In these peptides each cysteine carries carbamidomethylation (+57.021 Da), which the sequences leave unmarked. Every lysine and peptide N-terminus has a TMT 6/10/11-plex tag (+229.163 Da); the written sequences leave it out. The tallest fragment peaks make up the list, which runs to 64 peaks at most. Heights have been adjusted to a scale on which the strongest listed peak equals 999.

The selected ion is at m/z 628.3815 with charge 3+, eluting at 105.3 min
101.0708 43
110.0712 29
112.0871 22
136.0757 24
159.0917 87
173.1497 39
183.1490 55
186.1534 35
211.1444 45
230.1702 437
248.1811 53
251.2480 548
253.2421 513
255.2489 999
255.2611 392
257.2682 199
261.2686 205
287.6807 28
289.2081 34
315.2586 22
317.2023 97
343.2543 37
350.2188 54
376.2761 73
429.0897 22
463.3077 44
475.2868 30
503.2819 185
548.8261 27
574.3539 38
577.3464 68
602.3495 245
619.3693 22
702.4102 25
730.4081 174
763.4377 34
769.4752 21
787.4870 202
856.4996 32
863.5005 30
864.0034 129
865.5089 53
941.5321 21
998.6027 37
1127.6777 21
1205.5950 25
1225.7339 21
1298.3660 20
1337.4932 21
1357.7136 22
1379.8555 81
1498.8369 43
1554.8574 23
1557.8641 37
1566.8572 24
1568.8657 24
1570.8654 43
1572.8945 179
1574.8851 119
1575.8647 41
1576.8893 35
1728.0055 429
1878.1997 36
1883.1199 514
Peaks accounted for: 376.28 y1, 463.31 y2, 577.35 y3, 787.49 y5, 317.20 b1, 503.28 b2, 602.35 b3, 730.41 b4, 548.83 b7++, 769.48 y5-H2O, 289.21 a1, 475.29 a2, 574.35 a3, 702.41 a4, 1883.12 prec, 101.07 imm. Q, 112.09 imm. R-NH3, 159.09 imm. W, 230.17 whole tag
Leading candidate: SWVQPLRPLNSK
Estimated confidence: firm
PTMs: only the fixed ones | Elemental formula: C81[13C]8H145N21[15N]2O21 | Precursor error: +1.7 ppm | Intensity explained: 33% | Bond coverage: 8 of 11 | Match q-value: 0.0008 | Measured neutral mass: 1882.123 Da | Order taken from the database: P5-R7, P8-L9

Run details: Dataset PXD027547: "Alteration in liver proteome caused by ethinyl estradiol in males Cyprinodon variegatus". Biological source: Cyprinodon variegatus. The sample: run type: fraction series; material: liver; sex: male; TMT mix: 5 ethinyl estradiol 100 ng/L pools and 5 solvent control (DMSO) pools; time: 7 days exposure. Digested with trypsin. For these measurements the instrument was LTQ Orbitrap Elite.